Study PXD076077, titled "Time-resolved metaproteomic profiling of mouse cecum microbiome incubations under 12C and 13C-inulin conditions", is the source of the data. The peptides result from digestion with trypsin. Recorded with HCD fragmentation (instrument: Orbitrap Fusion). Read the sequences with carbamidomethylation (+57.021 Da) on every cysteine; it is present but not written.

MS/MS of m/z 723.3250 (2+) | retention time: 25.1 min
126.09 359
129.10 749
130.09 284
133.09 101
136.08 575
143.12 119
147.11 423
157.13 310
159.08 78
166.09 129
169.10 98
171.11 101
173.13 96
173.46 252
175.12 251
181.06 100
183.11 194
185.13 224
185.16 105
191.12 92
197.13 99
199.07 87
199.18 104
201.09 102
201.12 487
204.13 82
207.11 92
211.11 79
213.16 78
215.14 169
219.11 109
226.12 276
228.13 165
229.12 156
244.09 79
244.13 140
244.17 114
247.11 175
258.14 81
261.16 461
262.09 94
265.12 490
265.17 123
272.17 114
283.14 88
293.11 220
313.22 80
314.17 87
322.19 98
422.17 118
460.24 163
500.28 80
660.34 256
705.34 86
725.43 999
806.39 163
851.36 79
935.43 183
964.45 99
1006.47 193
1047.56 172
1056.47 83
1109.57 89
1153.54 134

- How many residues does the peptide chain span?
  12 residues in total.

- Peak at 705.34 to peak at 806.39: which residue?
  The gap equals 101.05 and corresponds to threonine (T), which has a residue mass of 101.05.

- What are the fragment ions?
  129.10 y1-H2O | 130.09 y1-NH3 | 136.08 imm. Y | 147.11 y1 | 244.13 y2-NH3 | 261.16 y2 | 265.12 a2 | 293.11 b2 | 422.17 b3-H2O | 705.34 y6 | 806.39 y7 | 935.43 y8 | 1006.47 y9 | 1153.54 y10

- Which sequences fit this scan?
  {"EYFAETDETVNK": 0.99}

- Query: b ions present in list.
  b2.